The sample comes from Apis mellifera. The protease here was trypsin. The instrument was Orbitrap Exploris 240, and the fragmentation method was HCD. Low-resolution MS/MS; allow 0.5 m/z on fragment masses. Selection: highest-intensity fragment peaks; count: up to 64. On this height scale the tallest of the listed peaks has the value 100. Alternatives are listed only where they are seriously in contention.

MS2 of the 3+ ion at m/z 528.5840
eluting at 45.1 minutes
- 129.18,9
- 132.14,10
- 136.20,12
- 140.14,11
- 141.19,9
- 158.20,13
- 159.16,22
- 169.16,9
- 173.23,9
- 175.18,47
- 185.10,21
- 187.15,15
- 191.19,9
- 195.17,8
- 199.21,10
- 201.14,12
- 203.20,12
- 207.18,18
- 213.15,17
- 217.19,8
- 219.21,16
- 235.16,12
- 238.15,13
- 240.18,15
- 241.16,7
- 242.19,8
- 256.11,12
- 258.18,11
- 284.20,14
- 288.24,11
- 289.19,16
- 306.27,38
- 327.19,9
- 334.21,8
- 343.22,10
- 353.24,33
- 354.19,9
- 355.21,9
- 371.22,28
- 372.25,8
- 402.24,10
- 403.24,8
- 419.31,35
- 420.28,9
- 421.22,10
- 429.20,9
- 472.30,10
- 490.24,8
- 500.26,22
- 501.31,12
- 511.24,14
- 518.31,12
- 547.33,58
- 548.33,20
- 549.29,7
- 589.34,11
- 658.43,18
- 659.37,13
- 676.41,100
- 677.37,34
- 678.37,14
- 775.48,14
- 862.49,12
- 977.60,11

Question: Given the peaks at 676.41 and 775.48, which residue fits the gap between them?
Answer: The peaks are 99.07 apart, matching valine (V) with residue mass 99.07.

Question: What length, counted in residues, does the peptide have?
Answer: 14 amino acid residues.

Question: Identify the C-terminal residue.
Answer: R = arginine.

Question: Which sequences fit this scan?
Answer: ETASFADSVEQLMR
P(correct): 0.99

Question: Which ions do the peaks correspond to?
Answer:
676.41  y5
547.33  y4
175.18  y1
306.27  y2
419.31  y3
371.22  b4-H2O
548.33  y4 isotope
658.43  y5-H2O
213.15  b2-H2O
289.19  y2-NH3
775.48  y6
284.20  b3-H2O
518.31  b5-H2O
862.49  y7
203.20  a2
288.24  y2-H2O
977.60  y8
589.34  b6-H2O or y10-H2O++
402.24  y3-NH3
420.28  y3 isotope
372.25  b4-H2O isotope
195.17  b4++

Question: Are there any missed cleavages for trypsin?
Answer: Count: 0.

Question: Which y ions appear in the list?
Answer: y1, y2, y3, y4, y5, y6, y7 and y8.

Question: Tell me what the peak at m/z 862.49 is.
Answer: Identity of m/z 862.49: y7 - the last 7 residues (SVEQLMR), charge 1+.